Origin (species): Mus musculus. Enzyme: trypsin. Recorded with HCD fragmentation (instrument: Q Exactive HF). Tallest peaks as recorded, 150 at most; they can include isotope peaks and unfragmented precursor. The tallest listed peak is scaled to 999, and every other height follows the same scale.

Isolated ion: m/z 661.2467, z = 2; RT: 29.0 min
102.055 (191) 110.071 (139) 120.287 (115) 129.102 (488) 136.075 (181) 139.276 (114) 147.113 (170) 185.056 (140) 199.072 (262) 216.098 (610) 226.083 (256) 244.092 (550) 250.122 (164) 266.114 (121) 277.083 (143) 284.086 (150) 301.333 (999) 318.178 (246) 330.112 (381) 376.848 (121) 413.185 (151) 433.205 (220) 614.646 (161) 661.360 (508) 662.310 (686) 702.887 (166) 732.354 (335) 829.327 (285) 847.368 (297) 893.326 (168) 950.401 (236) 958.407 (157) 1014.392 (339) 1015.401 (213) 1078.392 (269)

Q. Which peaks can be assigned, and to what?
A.
- 147.113: y1 +K
- 250.122: y2 +C
- 413.185: y3 +Y
- 893.326: y7
- 1078.392: y9 +GQ
- 244.092: b2 +NE
- 129.102: y1-H2O
- 829.327: y7-CH4SO
- 226.083: b2-H2O
- 284.086: b3-NH3
- 216.098: a2
- 102.055: immonium E
- 136.075: immonium Y

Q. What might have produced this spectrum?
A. {"NEGQDAM[Oxidation]M[Oxidation]YCK": "confident, 99%"}

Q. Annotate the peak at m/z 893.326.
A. Peak m/z 893.326 -> y7: the last 7 residues (DAMMYCK), charge 1+.